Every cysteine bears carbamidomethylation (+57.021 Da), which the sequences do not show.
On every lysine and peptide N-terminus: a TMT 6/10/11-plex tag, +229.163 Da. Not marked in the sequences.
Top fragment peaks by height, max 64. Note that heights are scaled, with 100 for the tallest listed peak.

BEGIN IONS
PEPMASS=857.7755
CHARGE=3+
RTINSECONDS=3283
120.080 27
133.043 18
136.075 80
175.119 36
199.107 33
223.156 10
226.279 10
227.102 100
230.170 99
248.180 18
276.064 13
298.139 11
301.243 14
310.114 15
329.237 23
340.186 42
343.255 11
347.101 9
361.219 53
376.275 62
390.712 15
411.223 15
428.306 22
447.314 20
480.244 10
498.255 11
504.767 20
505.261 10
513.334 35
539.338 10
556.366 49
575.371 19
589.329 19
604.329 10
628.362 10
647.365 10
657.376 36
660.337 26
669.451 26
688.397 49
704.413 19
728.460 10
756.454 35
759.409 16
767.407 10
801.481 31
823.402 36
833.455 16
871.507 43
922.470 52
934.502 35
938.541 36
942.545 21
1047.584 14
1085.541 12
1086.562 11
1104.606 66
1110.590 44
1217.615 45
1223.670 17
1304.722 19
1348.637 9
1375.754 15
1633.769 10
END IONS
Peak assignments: intact tag at 230.170, y3 at 361.219, b3 at 556.366, y6 at 688.397, y10 at 1110.590, b6 at 871.507, y1 at 175.119, y8 at 938.541, y7 at 801.481, b4 at 669.451, b1 at 329.237, b2 at 428.306, b7 at 942.545, y5 at 589.329, Imm-C(cam) at 133.043, y11 at 1223.670, internal GDH at 310.114, a1 at 301.243, b8-17 at 1085.541, b13 at 1633.769, b3-17 at 539.338, internal DAC at 347.101, b10 at 1348.637
Proposed sequence: VVQLSDACDMLGDHIVLDSVR [99%]
PTMs: only the fixed ones | Molecular formula: C106[13C]4H184N29[15N]O36S2 | Calculated monoisotopic mass: 2570.3035 Da | Precursor mass error: +0.4 ppm | Intensity explained: 38% | Bond coverage: 14 of 20 | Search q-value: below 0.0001 | Protein match: Schlafen family member 11 (SLFN11, Q7Z7L1) | Position in protein: 835-855 | Protein's organism: Homo sapiens | Neutral mass: 2570.305 Da | Residues the ladder does not order: S5-D6, C8-M10, G12-D13, L17-D18, S19-V20

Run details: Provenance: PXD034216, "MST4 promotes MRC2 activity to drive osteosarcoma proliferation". The analysed material came from Homo sapiens. Recorded for this sample: strain: SaOS-2; material: osteosarcoma cells; tmt mix: MST4 overexpression and empty vector control, three replicates each. The proteins underwent trypsin digestion. Spectra from Orbitrap Fusion, fragmentation method HCD.